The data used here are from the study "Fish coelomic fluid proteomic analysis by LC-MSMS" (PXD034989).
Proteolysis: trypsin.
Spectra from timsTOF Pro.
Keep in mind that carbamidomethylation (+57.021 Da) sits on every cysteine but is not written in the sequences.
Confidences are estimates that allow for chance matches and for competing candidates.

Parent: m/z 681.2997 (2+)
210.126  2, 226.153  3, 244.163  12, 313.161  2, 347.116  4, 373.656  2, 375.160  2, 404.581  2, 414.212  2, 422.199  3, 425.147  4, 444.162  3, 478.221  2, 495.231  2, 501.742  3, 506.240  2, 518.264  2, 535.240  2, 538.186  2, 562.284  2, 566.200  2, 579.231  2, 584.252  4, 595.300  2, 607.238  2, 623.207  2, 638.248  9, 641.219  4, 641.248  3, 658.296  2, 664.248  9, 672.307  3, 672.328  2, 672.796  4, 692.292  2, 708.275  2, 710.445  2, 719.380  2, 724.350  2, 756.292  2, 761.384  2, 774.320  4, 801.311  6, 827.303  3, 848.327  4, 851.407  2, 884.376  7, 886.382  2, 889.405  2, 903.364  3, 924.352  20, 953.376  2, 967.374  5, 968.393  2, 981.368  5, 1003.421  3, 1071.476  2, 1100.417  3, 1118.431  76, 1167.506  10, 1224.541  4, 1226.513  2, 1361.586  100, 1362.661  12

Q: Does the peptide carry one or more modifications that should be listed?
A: Nope.

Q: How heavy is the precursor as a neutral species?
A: Mass (neutral) 1360.585 Da, computed as (m/z − 1.00728) × 2.

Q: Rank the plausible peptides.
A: HGPWCYTTDPK (confidence 99%)

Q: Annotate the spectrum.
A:
y(2): 244.163
y(6): 724.350
y(7): 884.376
y(9): 1167.506
y(9) 2+: 584.252
y(10): 1224.541
b(4): 478.221
b(5): 638.248
b(6): 801.311
b(8): 1003.421
b(9): 1118.431
y(2)-H2O: 226.153
b(9)-H2O: 1100.417
p-NH3 2+: 672.796
p: 1361.586
internal CYT: 425.147
internal PWCYT: 708.275